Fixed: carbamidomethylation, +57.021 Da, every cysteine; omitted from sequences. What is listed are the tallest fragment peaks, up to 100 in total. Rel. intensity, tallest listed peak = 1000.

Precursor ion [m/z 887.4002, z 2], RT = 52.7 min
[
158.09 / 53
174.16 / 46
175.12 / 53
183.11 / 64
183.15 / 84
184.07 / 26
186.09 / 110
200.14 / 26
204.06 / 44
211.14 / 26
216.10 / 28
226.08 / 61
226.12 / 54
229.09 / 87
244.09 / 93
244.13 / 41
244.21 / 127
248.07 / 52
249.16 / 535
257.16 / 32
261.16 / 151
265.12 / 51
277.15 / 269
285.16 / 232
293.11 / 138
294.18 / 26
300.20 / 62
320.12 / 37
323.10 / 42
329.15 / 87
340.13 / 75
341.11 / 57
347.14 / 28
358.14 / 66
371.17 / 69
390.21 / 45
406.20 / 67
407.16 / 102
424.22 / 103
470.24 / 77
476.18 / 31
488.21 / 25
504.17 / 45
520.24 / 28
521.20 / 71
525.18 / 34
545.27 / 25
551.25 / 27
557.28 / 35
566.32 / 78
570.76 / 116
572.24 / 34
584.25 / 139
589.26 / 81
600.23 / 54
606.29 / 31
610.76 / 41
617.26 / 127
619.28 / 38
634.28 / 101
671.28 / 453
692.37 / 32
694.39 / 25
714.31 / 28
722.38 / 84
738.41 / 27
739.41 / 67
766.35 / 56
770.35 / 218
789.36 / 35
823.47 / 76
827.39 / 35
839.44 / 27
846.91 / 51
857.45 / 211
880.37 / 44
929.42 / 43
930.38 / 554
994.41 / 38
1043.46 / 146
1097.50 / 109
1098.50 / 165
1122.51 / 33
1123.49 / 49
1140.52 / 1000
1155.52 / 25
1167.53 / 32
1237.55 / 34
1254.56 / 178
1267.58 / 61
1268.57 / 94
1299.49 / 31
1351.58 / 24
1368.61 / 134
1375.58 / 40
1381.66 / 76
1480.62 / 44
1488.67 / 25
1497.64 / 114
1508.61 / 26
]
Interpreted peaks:
1140.52,y9
930.38,y7
249.16,a2
671.28,y5
277.15,b2
770.35,y6
1254.56,y10
261.16,y2
1043.46,y8
584.25,y4
293.11,internal YE
1368.61,y11
617.26,b5-17
570.76,y9(2+)
1497.64,y12
424.22,y3
407.16,internal YEN
634.28,b5
244.09,internal EN
229.09,internal NN
183.15,internal PI-28
470.24,internal PICV
340.13,internal ENN-18
521.20,internal YENN
371.17,internal PIC
406.20,b3
358.14,internal ENN
226.08,internal EN-18
248.07,internal SC
265.12,internal YE-28
1123.49,y9-17
1480.62,y12-17
244.13,y2-17
827.39,b7-17
557.28,internal PICVS
525.18,internal SCYN
1122.51,y9-18
606.29,a5
714.31,b6-17
520.24,b4
347.14,internal CVS
216.10,internal EN-28
211.14,internal PI
1351.58,y11-17
Match: IYENNPICVSCYNK (99%)
Modifications: only the fixed ones; Chemical formula: C76H116N20O25S2; Mass error: -0.2 ppm; Explained intensity: 65%; Precursor neutral mass: 1772.786 Da

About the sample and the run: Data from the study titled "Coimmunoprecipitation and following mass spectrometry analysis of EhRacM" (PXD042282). This sample is of Entamoeba histolytica HM-1:IMSS origin. Conditions of this sample: strain: HM-1:IMSS; material: trophozoites; genotype: empty vector (pEhEx-HA mock); treatment: DSP crosslinking; medium: BIS medium; extract: anti-HA co-immunoprecipitation eluate. Enzyme used for proteolysis: trypsin. Spectra were acquired on Orbitrap Fusion Lumos.